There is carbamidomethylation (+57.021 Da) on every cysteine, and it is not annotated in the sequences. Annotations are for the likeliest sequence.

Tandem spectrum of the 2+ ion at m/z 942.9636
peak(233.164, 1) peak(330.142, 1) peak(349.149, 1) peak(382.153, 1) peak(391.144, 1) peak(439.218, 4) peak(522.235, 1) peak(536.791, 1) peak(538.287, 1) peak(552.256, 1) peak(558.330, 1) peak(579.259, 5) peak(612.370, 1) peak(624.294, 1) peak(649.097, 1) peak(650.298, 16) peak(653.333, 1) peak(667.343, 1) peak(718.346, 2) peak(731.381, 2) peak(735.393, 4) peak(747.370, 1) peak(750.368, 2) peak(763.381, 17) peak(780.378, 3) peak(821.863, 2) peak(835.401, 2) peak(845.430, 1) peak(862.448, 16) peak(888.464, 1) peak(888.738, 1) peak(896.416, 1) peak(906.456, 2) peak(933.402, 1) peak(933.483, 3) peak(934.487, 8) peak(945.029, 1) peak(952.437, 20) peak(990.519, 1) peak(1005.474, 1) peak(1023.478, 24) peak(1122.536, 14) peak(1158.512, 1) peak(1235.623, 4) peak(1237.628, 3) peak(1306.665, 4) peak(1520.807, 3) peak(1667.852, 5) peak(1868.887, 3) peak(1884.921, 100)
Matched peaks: precursor 1884.921 | y9 1023.478 | y8 952.437 | b6 763.381 | b5 650.298 | b7 862.448 | y10 1122.536 | y14 1667.852 | b4 579.259 | y3 439.218 | y12 1306.665 | y11 1235.623 | y13 1520.807 | b8 933.483 | y6 780.378 | b9 990.519 | y4 538.287 | y9-H2O 1005.474 | b7-NH3 845.430 | internal CFK[hydroxyisobutyryl] 522.235
Proposed peptide: GCFK[hydroxyisobutyryl]AIVAGDQNVEYK
P(correct): 0.90
Runners-up: none close
Modifications: hydroxyisobutyrylation on K4; Theoretical neutral mass: 1883.9087 Da; Cleavages seen: 11 of 15; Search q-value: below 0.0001; Observed mass: 1883.913 Da; Order not fixed by the main ion series: G1-C2, Q11-N12, E14-K16

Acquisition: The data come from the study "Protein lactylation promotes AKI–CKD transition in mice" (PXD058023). Species of origin: Mus musculus. Digest: trypsin. Spectra were acquired on timsTOF Pro. Processing: isotope clusters collapsed and converted to charge 1; other peaks left as measured.